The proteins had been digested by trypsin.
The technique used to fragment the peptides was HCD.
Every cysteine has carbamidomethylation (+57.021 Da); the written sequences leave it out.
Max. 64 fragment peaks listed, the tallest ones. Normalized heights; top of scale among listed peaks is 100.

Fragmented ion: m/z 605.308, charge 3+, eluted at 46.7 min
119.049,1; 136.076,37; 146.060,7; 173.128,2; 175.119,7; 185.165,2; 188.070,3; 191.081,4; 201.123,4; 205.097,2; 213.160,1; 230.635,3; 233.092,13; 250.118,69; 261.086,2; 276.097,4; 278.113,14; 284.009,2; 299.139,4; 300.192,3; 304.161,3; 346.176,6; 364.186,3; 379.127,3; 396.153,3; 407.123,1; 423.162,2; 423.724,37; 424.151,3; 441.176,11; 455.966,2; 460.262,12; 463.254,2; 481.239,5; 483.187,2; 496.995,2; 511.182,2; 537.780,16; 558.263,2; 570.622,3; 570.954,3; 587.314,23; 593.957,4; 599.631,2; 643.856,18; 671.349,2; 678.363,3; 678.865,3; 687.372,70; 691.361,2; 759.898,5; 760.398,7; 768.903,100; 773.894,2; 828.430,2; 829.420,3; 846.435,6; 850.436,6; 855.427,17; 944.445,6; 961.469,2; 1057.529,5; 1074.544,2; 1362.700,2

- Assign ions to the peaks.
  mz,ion
136.076,Y immonium
173.128,int. SL-CO
175.119,y1
185.165,int. LV-CO
201.123,int. SL
213.160,int. LV
230.635,y3²⁺
250.118,a2
261.086,b2-NH3
278.113,b2
300.192,int. SLV
304.161,y2
346.176,int. YSL-H2O
364.186,int. YSL
423.162,b3-H2O
423.724,y7²⁺
424.151,b3-NH3
441.176,b3
460.262,y3
463.254,int. YSLV
481.239,y8²⁺
511.182,b4-NH3
537.780,y9²⁺
558.263,y4-NH3
587.314,y10²⁺
599.631,prec-NH3³⁺
643.856,y11²⁺
671.349,y5-NH3
678.363,y12-H2O²⁺
678.865,y12-NH3²⁺
687.372,y12²⁺
759.898,y13-H2O²⁺
760.398,y13-H2O²⁺ iso1
768.903,y13²⁺
828.430,y7-H2O
829.420,y7-NH3
846.435,y7
850.436,y14²⁺
944.445,y8-NH3
961.469,y8
1057.529,y9-NH3
1074.544,y9

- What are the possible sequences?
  {"NYYSLVLDSALDRER": 0.99}

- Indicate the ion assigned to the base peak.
  The identity of the m/z 768.903 peak is y13²⁺: the last 13 residues (YSLVLDSALDRER), charge 2+.

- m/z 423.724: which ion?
  The identity of the m/z 423.724 peak is y7²⁺: the last 7 residues (SALDRER), charge 2+.

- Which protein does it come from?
  Protocadherin alpha-10 (PCDHA10, Q9Y5I2), residues 402 to 416; the same sequence is also encoded elsewhere (other genes: 1).

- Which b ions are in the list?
  b2 and b3.